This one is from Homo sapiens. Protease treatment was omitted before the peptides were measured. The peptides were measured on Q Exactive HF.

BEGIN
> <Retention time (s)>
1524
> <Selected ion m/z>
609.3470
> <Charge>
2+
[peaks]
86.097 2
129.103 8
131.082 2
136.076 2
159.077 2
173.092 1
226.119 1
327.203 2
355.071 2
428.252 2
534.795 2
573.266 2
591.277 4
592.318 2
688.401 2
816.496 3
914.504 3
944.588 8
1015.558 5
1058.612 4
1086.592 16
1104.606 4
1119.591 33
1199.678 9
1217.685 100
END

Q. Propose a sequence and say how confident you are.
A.
#1 SADKKRVETAL 0.99

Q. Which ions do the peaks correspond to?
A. precursor at 1217.685; b10 at 1086.592; y8 at 944.588; b9 at 1015.558; y7 at 816.496; b8 at 914.504; a2 at 131.082; b10-H2O++ at 534.795; imm L/I at 86.097; b2 at 159.077; y6 at 688.401

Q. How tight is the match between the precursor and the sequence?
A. The m/z should be 609.3461 in theory, so the error is +1.6 ppm.

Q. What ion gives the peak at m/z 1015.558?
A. m/z 1015.558, ion b9, the first 9 residues (SADKKRVET), charge 1+.